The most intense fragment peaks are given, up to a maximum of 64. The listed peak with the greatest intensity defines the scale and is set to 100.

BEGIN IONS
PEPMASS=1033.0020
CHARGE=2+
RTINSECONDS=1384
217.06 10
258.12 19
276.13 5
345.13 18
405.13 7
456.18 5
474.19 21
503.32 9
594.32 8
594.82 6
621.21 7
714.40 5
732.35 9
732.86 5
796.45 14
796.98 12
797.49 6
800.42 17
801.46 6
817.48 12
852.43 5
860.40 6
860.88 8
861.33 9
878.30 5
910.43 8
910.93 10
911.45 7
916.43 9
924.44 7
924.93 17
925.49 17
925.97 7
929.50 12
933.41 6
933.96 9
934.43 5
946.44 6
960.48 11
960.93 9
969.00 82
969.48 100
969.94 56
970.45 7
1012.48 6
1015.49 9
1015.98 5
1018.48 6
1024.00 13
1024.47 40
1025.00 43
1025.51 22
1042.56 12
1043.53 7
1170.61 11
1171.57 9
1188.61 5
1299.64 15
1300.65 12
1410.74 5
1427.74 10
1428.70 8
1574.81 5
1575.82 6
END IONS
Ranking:
1. SEQEFQEQLESARREAK - 99%
Elemental formula: C85H137N27O33 | Calculated monoisotopic mass: 2063.9872 Da | Matched intensity: 38% | Bond coverage: 8 of 16 | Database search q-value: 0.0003 | Protein: Methylcrotonoyl-CoA carboxylase subunit alpha, mitochondrial (MCCC1, Q96RQ3) | Precursor neutral mass: 2063.989 Da
Ions assigned:
503.32,y4
817.48,y7 +SAR
946.44,y8 +E
594.32,y10²⁺ +QL
796.45,y13²⁺ +FQE
860.88,y14²⁺ +E
217.06,b2 +SE
345.13,b3 +Q
474.19,b4 +E
621.21,b5 +F
878.30,b7 +QE
800.42,y7-NH3
929.50,y8-NH3
1042.56,y9-NH3
1170.61,y10-NH3
1299.64,y11-NH3
1427.74,y12-NH3
1574.81,y13-NH3
456.18,b4-H2O
732.35,b6-NH3
860.40,b7-H2O
861.33,b7-NH3
924.93,y15²⁺ or b15²⁺
1024.47,parent-H2O²⁺
801.46,y7-NH3 iso1
1043.53,y9-NH3 iso1
1171.57,y10-NH3 iso1
1300.65,y11-NH3 iso1
1428.70,y12-NH3 iso1
1575.82,y13-NH3 iso1

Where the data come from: The sample was sourced from Homo sapiens. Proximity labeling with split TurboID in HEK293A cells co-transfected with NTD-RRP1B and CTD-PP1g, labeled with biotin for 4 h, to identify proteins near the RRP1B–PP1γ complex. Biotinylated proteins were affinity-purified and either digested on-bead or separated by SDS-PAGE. Experimental condition: strain: HEK293A; material: cells; genotype: co-transfected NTD-RRP1B and CTD-PP1g split TurboID; treatment: biotin labeling; time: 4 h biotin labeling; extract: streptavidin affinity purification, on-bead digestion. The sample was digested using trypsin. Spectra were recorded on LTQ Orbitrap using HCD fragmentation. Fragment masses are of low resolution, good to about 0.5 m/z.